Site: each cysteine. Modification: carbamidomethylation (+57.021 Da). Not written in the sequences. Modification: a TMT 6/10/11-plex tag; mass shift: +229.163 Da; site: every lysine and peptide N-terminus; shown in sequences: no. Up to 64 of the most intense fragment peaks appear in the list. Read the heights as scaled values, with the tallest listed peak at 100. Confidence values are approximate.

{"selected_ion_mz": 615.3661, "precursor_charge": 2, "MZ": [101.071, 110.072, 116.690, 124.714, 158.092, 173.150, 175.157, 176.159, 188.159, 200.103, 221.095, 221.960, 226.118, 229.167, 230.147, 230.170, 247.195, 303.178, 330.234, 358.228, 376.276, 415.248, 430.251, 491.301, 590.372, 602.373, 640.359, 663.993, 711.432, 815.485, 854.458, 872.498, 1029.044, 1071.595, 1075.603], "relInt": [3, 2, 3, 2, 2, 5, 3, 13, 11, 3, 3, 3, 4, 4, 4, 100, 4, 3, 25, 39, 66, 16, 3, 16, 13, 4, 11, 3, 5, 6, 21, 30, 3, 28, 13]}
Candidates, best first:
- QGPQVDK 0.95
Modified residues: only the fixed ones | Molecular formula: C48[13C]8H94N12[15N]2O16 | Precursor error: -0.4 ppm | Matched intensity: 74% | Bond coverage: 5 of 6 | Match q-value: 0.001 | Protein match: Aldehyde dehydrogenase X, mitochondrial (ALDH1B1, P30837) | Species: Homo sapiens | Observed mass: 1228.718 Da | Termini: one end was not made by the enzyme | Stretches of unproven order: P3-Q4
What each peak is: immonium Q = 101.071 | PQ internal = 226.118 | whole tag = 230.170 | a1 = 330.234 | b1 = 358.228 | y1 = 376.276 | b2 = 415.248 | y2 = 491.301 | y3 = 590.372 | b4 = 640.359 | y5 = 815.485 | b6 = 854.458 | y6 = 872.498

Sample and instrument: This sample is of Homo sapiens origin. Experimental condition: material: lysate mix of HEK293, K-562, HepG2 cells and placenta; method: kinobeads pull-down, TMT labelled. Protease for the digest: trypsin.